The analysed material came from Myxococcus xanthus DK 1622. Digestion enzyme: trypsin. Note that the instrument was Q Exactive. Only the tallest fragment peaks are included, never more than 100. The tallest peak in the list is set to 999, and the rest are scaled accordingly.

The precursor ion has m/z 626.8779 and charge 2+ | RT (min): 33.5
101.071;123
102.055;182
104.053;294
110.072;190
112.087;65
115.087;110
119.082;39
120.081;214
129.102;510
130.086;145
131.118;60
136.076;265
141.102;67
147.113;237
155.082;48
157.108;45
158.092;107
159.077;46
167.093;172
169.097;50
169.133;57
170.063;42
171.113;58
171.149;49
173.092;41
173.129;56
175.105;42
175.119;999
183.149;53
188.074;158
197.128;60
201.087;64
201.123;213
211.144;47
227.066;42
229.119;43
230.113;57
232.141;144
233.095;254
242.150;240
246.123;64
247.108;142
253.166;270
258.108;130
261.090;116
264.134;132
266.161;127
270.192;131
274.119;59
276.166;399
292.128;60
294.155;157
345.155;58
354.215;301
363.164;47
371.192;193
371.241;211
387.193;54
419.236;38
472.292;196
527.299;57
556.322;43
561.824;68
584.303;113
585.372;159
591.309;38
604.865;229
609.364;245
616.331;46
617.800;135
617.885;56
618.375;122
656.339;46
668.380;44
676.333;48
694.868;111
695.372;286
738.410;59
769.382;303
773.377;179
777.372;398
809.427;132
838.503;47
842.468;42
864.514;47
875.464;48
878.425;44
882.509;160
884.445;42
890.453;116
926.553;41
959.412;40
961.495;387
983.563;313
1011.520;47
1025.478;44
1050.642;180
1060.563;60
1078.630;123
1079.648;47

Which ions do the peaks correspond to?
- y1, 175.119
- y3, 371.241
- y4, 472.292
- y5, 585.372
- y8, 926.553
- y9, 983.563
- b2, 270.192
- b6, 668.380
- b8, 882.509
- b10, 1078.630
- y1-H2O, 157.108
- y1-NH3, 158.092
- y3-NH3, 354.215
- y10-NH3(2+), 561.824
- b2-NH3, 253.166
- b8-H2O, 864.514
- a10, 1050.642
- precursor-NH3(2+), 618.375
- imm. R-NH3, 112.087

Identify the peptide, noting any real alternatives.
LRGNNILTPVR (prob. 99%)